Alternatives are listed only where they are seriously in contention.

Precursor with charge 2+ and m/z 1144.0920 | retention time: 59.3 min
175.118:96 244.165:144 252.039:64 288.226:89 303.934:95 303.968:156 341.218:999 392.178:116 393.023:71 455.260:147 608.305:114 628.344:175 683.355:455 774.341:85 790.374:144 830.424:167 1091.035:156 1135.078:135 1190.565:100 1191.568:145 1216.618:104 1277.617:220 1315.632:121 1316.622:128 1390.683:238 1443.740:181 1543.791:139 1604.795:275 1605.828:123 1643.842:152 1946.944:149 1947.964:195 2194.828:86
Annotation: y(3) (341.218) | y(6) (683.355) | b(15) (1604.795) | b(18) iso1 (1947.964) | y(12) (1443.740) | y(7) (830.424) | y(14) (1643.842) | b(18) (1946.944) | y(4) (455.260) | y(2) (244.165) | precursor-18^2 (1135.078) | y(11) (1315.632) | b(12) (1216.618)
Leading candidate: TEAGATLTVKEDQIFPMNPPK (prob. 90%)
Precursor mass error: +5.6 ppm
Share of listed intensity explained: 56%
Cleavages seen: 9 of 20
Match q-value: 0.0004
Species: Mus musculus
Precursor neutral mass: 2286.169 Da

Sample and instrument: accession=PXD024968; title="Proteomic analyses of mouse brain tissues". Sample species: Mus musculus. Digestion enzyme: trypsin. The spectra come from Q Exactive HF, and fragmentation was by HCD.